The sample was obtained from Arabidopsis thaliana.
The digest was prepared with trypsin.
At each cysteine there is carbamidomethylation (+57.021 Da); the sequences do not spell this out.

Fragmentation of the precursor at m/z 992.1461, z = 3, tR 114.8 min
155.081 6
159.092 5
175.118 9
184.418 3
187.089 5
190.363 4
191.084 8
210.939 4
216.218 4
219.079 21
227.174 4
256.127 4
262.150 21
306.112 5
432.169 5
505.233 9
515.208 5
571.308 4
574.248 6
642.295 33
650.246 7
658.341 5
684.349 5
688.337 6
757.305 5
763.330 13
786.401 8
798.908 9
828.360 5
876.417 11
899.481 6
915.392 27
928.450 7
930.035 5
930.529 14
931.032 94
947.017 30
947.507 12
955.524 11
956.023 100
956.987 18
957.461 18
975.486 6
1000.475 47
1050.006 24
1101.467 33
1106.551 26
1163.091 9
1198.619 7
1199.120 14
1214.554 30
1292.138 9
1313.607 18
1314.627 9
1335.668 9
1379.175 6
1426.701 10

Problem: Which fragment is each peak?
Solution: y1 (175.118) | y2 (262.150) | y5 (505.233) | y6 (642.295) | y8 (828.360) | y9 (915.392) | y10 (1101.467) | y11 (1214.554) | y12 (1313.607) | y13 (1426.701) | y15²⁺ (798.908) | y18²⁺ (928.450) | y20²⁺ (1000.475) | y21²⁺ (1050.006) | y22²⁺ (1106.551) | y23²⁺ (1163.091) | y24²⁺ (1198.619) | b2 (219.079) | b3 (306.112) | b7 (650.246) | b8 (763.330) | b9 (876.417) | b10 (975.486) | b2-CH4SO (155.081) | b6-CH4SO (515.208) | b10-H2O (957.461) | a2 (191.084) | internal-LL (227.174) | immonium W (159.092) | y24²⁺ M+1 (1199.120)

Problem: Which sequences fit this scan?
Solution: M[Oxidation]ASSGEALLVSGGSDGLLVLWSADHGADSR
Probability correct: 0.99